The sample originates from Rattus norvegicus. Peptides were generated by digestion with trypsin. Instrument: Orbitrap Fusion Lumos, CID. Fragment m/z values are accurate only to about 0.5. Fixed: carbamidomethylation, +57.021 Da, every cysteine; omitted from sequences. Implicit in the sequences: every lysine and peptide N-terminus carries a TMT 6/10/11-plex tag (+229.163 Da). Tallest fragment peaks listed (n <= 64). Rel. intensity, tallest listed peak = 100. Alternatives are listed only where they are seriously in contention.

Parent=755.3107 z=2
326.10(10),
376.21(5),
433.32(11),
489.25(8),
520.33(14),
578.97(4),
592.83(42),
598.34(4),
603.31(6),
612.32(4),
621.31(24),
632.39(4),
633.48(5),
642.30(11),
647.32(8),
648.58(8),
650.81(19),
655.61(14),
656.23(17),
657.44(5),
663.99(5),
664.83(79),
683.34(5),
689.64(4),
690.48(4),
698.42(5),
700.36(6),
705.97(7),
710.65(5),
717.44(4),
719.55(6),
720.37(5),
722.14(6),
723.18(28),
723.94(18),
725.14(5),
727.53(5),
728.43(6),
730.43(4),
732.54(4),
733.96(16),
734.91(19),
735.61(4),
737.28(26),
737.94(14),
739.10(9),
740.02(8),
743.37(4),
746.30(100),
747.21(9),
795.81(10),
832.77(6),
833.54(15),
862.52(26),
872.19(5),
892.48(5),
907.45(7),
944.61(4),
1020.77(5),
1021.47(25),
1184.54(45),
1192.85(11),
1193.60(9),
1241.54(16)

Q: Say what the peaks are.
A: 326.10 y3 +GSY, 489.25 y4 +Y, 603.31 y5 +N, 892.48 y7 +EC, 907.45 b5, 1021.47 b6 +N, 1184.54 b7 +Y, 1241.54 b8 +G, 746.30 precursor-H2O 2+

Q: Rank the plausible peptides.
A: ICDECNYGSY
Reliability: confident, 99%